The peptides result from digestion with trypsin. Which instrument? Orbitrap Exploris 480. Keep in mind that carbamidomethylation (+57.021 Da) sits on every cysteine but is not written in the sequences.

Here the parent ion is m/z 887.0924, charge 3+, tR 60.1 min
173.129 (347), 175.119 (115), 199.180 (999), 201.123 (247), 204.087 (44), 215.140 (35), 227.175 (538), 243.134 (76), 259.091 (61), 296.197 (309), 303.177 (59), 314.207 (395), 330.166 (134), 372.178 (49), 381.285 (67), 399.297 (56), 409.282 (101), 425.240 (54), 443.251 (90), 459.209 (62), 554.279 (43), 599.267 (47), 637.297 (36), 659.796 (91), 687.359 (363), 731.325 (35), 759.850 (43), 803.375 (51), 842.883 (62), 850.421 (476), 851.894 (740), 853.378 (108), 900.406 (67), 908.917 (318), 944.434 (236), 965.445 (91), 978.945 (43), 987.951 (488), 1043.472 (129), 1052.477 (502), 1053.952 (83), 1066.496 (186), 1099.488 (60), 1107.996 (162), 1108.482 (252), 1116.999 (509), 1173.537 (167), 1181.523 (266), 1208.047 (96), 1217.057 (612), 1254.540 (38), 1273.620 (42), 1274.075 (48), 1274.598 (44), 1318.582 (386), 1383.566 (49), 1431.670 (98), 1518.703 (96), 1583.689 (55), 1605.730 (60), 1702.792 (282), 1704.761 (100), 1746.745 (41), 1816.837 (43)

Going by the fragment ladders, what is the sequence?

Given a precursor m/z of 887.0924 and a charge of 3+, the neutral mass equals 2658.255 Da.

y series, read from the C-terminus, beginning at water plus a proton (19.018):
y1 175.119: +156.101 = R
y2 303.177: +128.058 = Q
y(n) 687.359: +384.182 = a gap that this step does not resolve
y(n) 850.421: +163.062 = Y
y(n) 965.445: +115.024 = D
y(n) 1066.496: +101.051 = T
y(n) 1181.523: +115.027 = D
y(n) 1318.582: +137.059 = H
y(n) 1431.670: +113.088 = L/I
y(n) 1518.703: +87.033 = S
y(n) 1605.730: +87.027 = S
y(n) 1702.792: +97.062 = P
y(n) 1816.837: +114.045 = N
Last y ion to whole peptide (MH+): 842.43 = a gap that this step does not resolve

Series: b; read from: N-terminus; start: a proton (1.007):
b2 227.175: +226.168 = perhaps L/I + L/I
b3 314.207: +87.032 = S

Between the cleavages of b 314.207 and y 1816.837, by the precursor mass: 529.23 = a gap that this step does not resolve

Result: <gap 226.168>S<gap 529.23>NPSSLHDTDY<gap 384.182>QR, incomplete where a mass is shown. L is written for L/I.

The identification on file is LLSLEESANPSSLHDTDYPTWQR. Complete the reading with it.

The gap of 226.168 is LL, calculated 226.168.
The gap of 529.23 is LEESA, calculated 529.238.
The gap of 384.182 is PTW, calculated 384.180.
Total: 2658.256 Da calculated, 2658.255 Da from the precursor.

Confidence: 0.99
Labelled peaks: 173.13: LS-CO internal, 175.12: y1, 199.18: a2, 201.12: LS internal, 215.14: LE-CO internal, 227.18: b2, 243.13: LE internal, 259.09: EE internal, 296.20: b3-H2O, 303.18: y2, 314.21: b3, 330.17: SLE internal, 372.18: LEE internal, 409.28: b4-H2O, 443.25: LSLE internal, 459.21: SLEE internal, 637.30: PSSLHD internal, 659.80: y10 2+, 687.36: y5, 759.85: y12 2+, 803.38: y13 2+, 842.88: y14-H2O 2+, 850.42: y6, 851.89: y14 2+, 900.41: y15-NH3 2+, 908.92: y15 2+, 944.43: y16 2+, 965.45: y7, 978.95: y17-H2O 2+, 987.95: y17 2+, 1043.47: y18-H2O 2+, 1052.48: y18 2+, 1066.50: y8, 1108.00: y19-H2O 2+, 1108.48: y19-NH3 2+, 1117.00: y19 2+, 1173.54: y20 2+, 1181.52: y9, 1208.05: y21-H2O 2+, 1217.06: y21 2+, 1318.58: y10, 1431.67: y11, 1518.70: y12, 1605.73: y13, 1702.79: y14, 1816.84: y15